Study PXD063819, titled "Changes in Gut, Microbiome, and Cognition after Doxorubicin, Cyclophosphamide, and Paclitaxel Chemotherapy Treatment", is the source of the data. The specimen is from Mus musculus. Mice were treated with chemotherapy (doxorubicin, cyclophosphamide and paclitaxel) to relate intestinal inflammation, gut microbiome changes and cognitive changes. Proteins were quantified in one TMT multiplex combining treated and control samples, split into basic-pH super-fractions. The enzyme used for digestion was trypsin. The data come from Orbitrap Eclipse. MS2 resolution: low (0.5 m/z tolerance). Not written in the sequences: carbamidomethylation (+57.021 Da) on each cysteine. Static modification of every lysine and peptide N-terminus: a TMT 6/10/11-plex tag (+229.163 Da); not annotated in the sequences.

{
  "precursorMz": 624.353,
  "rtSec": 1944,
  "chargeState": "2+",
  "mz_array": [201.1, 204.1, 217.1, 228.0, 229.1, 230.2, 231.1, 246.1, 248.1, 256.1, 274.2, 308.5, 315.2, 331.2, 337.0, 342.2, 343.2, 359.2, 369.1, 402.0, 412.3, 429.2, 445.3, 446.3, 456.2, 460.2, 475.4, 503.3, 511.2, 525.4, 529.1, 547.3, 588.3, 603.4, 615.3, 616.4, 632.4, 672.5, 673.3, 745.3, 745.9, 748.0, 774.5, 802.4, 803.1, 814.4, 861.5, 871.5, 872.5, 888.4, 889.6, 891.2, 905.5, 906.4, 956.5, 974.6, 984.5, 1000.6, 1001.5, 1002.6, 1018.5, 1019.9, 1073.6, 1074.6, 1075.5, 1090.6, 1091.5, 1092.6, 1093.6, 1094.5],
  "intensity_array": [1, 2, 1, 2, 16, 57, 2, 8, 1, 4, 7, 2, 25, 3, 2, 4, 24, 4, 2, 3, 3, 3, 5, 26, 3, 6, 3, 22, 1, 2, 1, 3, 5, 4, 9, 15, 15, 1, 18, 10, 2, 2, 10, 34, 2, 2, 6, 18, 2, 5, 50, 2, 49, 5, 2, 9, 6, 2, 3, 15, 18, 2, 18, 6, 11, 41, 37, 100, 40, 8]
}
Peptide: ICLGESIAR
Probability: 99%
Calculated mass: 1246.6906 Da
Assigned peaks: 229.1 = y2-NH3, 246.1 = y2, 315.2 = a1, 342.2 = y3-NH3, 343.2 = b1, 359.2 = y3, 429.2 = y4-NH3, 446.3 = y4, 475.4 = a2, 503.3 = b2, 588.3 = a3, 616.4 = b3, 632.4 = y6, 673.3 = b4, 745.3 = y7, 774.5 = a5, 802.4 = b5, 861.5 = a6, 871.5 = b6-H2O, 872.5 = b6-H2O isotope, 888.4 = y8-NH3, 889.6 = b6, 905.5 = y8, 906.4 = y8 isotope, 974.6 = a7, 984.5 = b7-H2O, 1002.6 = b7, 1073.6 = b8, 1074.6 = b8 isotope